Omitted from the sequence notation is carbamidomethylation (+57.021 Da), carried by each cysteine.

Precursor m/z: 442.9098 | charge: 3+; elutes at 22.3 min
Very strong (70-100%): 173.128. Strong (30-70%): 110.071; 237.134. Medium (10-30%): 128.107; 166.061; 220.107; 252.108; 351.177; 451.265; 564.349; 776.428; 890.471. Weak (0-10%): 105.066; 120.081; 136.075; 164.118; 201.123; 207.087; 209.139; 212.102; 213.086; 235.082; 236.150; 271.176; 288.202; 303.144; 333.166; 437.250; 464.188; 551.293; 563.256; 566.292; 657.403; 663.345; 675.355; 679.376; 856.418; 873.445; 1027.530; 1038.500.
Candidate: SIVHNPDIYRI
Match probability: 99%
Formula: C60H95N17O17; Theoretical neutral mass: 1325.7092 Da; Precursor error: -1.2 ppm; Share of listed intensity explained: 79%; Cleavages seen: 8 of 10; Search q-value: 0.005; Precursor neutral mass: 1325.708 Da; Termini: one end was not made by the enzyme
Labelled peaks: a2 at 173.128, VH internal at 237.134, imm. H at 110.071, y6 at 776.428, y3 at 451.265, y4 at 564.349, y7 at 890.471, HN internal at 252.108, VHN internal at 351.177, b2 at 201.123, VH-CO internal at 209.139, y5 at 679.376, imm. Y at 136.075, y8 at 1027.530, b5 at 551.293, PD internal at 213.086, y7-NH3 at 873.445, b4 at 437.250, y2 at 288.202, y2-NH3 at 271.176, HNPD internal at 464.188, NP internal at 212.102

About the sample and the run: In terms of species, the sample is from Plasmodium falciparum 3D7. Experimental condition: strain: 3D7; genotype: PfMed31 HA-tagged; treatment: bait: PfMed31-HA. Cleaved with trypsin. Instrument = Q Exactive.